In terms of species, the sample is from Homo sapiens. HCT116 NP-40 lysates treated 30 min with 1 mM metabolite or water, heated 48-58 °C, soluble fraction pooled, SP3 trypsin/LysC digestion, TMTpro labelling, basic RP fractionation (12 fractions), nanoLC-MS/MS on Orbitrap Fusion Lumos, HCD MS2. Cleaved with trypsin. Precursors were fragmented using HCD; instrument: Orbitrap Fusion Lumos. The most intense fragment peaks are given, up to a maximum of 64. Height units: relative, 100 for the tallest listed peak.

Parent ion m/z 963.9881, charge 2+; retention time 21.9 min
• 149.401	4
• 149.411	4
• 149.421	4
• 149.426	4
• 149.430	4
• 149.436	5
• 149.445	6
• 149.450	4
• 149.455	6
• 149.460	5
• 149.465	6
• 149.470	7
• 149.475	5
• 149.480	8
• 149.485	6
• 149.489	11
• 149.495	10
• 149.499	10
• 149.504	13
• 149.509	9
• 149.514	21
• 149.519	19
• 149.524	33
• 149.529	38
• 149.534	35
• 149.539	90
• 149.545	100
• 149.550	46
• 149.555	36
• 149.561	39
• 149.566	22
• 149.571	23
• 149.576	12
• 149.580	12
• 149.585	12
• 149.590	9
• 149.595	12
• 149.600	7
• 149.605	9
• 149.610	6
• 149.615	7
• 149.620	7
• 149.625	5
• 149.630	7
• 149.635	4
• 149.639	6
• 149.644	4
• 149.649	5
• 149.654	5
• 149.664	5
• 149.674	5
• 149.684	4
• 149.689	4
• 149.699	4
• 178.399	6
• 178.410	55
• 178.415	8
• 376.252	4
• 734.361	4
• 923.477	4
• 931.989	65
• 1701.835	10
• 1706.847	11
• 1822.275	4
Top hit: [TMTpro]-AEQNM[Oxidation]VSIAVGC[Carbamidomethyl]ATR (35%)
Measured neutral mass: 1925.962 Da
Fragment assignments:
• 149.401	4 "unassigned"
• 149.411	4 "unassigned"
• 149.421	4 "unassigned"
• 149.426	4 "unassigned"
• 149.430	4 "unassigned"
• 149.436	5 "unassigned"
• 149.445	6 "unassigned"
• 149.450	4 "unassigned"
• 149.455	6 "unassigned"
• 149.460	5 "unassigned"
• 149.465	6 "unassigned"
• 149.470	7 "unassigned"
• 149.475	5 "unassigned"
• 149.480	8 "unassigned"
• 149.485	6 "unassigned"
• 149.489	11 "unassigned"
• 149.495	10 "unassigned"
• 149.499	10 "unassigned"
• 149.504	13 "unassigned"
• 149.509	9 "unassigned"
• 149.514	21 "unassigned"
• 149.519	19 "unassigned"
• 149.524	33 "unassigned"
• 149.529	38 "unassigned"
• 149.534	35 "unassigned"
• 149.539	90 "unassigned"
• 149.545	100 "unassigned"
• 149.550	46 "unassigned"
• 149.555	36 "unassigned"
• 149.561	39 "unassigned"
• 149.566	22 "unassigned"
• 149.571	23 "unassigned"
• 149.576	12 "unassigned"
• 149.580	12 "unassigned"
• 149.585	12 "unassigned"
• 149.590	9 "unassigned"
• 149.595	12 "unassigned"
• 149.600	7 "unassigned"
• 149.605	9 "unassigned"
• 149.610	6 "unassigned"
• 149.615	7 "unassigned"
• 149.620	7 "unassigned"
• 149.625	5 "unassigned"
• 149.630	7 "unassigned"
• 149.635	4 "unassigned"
• 149.639	6 "unassigned"
• 149.644	4 "unassigned"
• 149.649	5 "unassigned"
• 149.654	5 "unassigned"
• 149.664	5 "unassigned"
• 149.674	5 "unassigned"
• 149.684	4 "unassigned"
• 149.689	4 "unassigned"
• 149.699	4 "unassigned"
• 178.399	6 "unassigned"
• 178.410	55 "unassigned"
• 178.415	8 "unassigned"
• 376.252	4 "b1"
• 734.361	4 "y7"
• 923.477	4 "unassigned"
• 931.989	65 "precursor-CH4SO^2"
• 1701.835	10 "unassigned"
• 1706.847	11 "unassigned"
• 1822.275	4 "unassigned"